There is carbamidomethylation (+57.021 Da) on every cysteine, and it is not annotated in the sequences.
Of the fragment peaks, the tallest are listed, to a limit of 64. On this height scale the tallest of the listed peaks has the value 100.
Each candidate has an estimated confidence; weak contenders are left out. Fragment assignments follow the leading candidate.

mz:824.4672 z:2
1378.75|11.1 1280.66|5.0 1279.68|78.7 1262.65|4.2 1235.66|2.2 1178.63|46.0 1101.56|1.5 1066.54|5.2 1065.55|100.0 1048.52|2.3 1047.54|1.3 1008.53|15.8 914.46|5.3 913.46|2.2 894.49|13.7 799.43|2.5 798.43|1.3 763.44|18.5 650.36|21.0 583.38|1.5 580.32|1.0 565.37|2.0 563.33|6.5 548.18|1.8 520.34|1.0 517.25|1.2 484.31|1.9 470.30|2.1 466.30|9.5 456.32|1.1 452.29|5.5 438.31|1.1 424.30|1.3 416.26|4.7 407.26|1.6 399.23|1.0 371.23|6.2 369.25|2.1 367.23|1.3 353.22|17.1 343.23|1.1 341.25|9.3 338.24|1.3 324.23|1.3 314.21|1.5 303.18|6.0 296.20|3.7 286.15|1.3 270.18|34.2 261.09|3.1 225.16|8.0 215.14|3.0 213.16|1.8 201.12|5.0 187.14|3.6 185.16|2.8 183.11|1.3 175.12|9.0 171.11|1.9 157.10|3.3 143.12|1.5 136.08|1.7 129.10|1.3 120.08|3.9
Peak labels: 175.12 is y_1, 1065.55 is y_9, 1178.63 is y_10, 1235.66 is y_11, 213.16 is b_2, 470.30 is b_5, 583.38 is b_6, 1047.54 is y_9-H2O, 1048.52 is y_9-NH3, 452.29 is b_5-H2O, 565.37 is b_6-H2O, 185.16 is a_2, 270.18 is internal GIV, 367.23 is internal GIVP, 371.23 is internal LSGI, 136.08 is Imm-Y
Sequences that fit: {"IVLSGIVPIGM(ox)DVYR": "80%", "another sequence or form": "20%"}

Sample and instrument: The sample was prepared from Sordaria macrospora. The sample: strain: R19027 (wild type); genotype: wild type; genome: PRJNA391581; material: mycelium; time: 7 days; medium: BMM liquid medium; method: trypsin digestion, pH 8. The peptides come from proteins digested with trypsin.